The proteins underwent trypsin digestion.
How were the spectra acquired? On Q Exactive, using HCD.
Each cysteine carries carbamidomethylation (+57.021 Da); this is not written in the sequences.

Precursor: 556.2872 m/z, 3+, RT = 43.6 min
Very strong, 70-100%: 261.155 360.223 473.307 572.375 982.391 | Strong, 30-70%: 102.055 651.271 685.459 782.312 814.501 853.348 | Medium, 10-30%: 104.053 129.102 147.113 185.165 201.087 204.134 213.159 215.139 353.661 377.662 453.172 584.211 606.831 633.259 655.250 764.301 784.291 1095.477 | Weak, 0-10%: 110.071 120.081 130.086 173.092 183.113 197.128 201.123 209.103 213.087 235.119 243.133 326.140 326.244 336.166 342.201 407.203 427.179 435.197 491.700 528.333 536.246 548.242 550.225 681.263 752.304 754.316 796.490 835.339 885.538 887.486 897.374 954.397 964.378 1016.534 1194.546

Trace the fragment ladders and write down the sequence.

Since the precursor at m/z 556.2872 has charge 3+, its neutral mass is 1665.840 Da.

y ladder (C-terminus first), start = water + proton (19.018):
y1 147.113: +128.095 = K
y2 204.134: +57.021 = G
y3 261.155: +57.021 = G
y4 360.223: +99.068 = V
y5 473.307: +113.084 = L/I
y6 572.375: +99.068 = V
y7 685.459: +113.084 = L/I
y8 814.501: +129.042 = E
y9 885.538: +71.037 = A
The last y ion falls 781.31 short of MH+, which corresponds to a gap of unknown composition

With a proton (1.007) as the starting point, the b ladder from the N-terminus reads:
b? 336.166: +335.159 = a gap of unknown composition
b? 407.203: +71.037 = A
b? 536.246: +129.043 = E
b? 651.271: +115.025 = D
b? 782.312: +131.041 = M
b? 853.348: +71.036 = A
b? 982.391: +129.043 = E
b? 1095.477: +113.086 = L/I
b? 1194.546: +99.069 = V

From these steps alone: (335.159 Da)AEDMAELVLVGGK. Each L may be isoleucine.

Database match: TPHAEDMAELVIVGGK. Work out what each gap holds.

TPH weighs 335.159, for the gap of 335.159.
Whole peptide: calculated 1665.840 Da, measured 1665.840.

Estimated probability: 99%
Ions assigned:
147.113 y1
204.134 y2
261.155 y3
360.223 y4
473.307 y5
572.375 y6
685.459 y7
814.501 y8
885.538 y9
336.166 b3
407.203 b4
536.246 b5
651.271 b6
326.140 b6 2+
782.312 b7
853.348 b8
427.179 b8 2+
982.391 b9
491.700 b9 2+
1095.477 b10
548.242 b10 2+
1194.546 b11
129.102 y1-H2O
130.086 y1-NH3
796.490 y8-H2O
633.259 b6-H2O
764.301 b7-H2O
835.339 b8-H2O
964.378 b9-H2O
754.316 a7
954.397 a9
173.092 internal AE-CO
185.165 internal LV-CO
201.087 internal AE
209.103 internal HA
213.159 internal LV
215.139 internal EL-CO
235.119 internal PH
243.133 internal EL
326.244 internal LVI
342.201 internal ELV
435.197 internal PHAE
453.172 internal HAED
550.225 internal PHAED
681.263 internal PHAEDM
102.055 immonium E
104.053 immonium M
110.071 immonium H